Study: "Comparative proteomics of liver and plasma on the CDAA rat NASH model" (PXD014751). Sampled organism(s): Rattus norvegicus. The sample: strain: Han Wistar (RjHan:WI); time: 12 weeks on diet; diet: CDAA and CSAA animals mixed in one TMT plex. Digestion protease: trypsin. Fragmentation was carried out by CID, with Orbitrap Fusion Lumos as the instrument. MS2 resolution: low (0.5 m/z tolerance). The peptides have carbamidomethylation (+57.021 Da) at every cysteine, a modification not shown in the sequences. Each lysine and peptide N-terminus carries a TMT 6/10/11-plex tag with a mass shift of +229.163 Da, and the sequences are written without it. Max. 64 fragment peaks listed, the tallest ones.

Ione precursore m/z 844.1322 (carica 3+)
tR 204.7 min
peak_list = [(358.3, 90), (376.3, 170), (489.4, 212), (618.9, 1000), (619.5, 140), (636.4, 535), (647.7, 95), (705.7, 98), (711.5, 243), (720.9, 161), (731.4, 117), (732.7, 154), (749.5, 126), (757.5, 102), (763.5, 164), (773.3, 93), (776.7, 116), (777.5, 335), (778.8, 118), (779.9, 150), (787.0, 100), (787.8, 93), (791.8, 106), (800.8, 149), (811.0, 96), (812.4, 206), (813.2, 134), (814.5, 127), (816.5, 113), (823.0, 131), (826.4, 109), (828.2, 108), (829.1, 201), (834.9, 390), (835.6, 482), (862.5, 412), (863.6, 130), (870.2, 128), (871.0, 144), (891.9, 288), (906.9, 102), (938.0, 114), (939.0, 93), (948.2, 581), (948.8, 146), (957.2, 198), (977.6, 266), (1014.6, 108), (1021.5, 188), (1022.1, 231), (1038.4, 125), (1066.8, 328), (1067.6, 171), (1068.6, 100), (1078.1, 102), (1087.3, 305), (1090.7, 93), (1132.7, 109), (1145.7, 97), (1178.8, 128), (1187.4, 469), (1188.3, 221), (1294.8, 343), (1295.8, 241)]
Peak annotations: {"y1 +K": 376.3, "y2 +L": 489.4, "y4 +ME": 749.5, "y5 +L": 862.5, "y6 +D": 977.6, "y7 +I": 1090.7, "y8 2+ +F": 619.5, "y9 +G": 1294.8, "y10 2+ +D": 705.7, "y13 2+ +AGK": 948.2, "y15 2+ +YD": 1087.3, "b3 +QYD": 636.4, "b7 2+": 618.9, "b9 2+ +GF": 720.9, "b10 2+ +I": 777.5, "b11 2+ +D": 834.9, "b13 2+ +LM": 957.2, "b14 2+ +E": 1021.5, "y4-H2O": 731.4, "b1 or y1-H2O": 358.3, "b8 2+ or y9 2+": 647.7, "b15 2+ or y15-H2O 2+": 1078.1, "y5 isotope": 863.6, "y9 isotope": 1295.8}
Shortlist:
#1 QYDAGKDGFIDLMELK (0.99)
PTMs: only the fixed ones
Calculated monoisotopic mass: 2529.3757 Da
Mass error: -0.4 ppm
Intensity explained: 50%
Bonds covered: 12 of 15
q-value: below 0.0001
Protein: EF-hand domain-containing protein D2 (Efhd2, Q4FZY0)
Position in protein: 102-117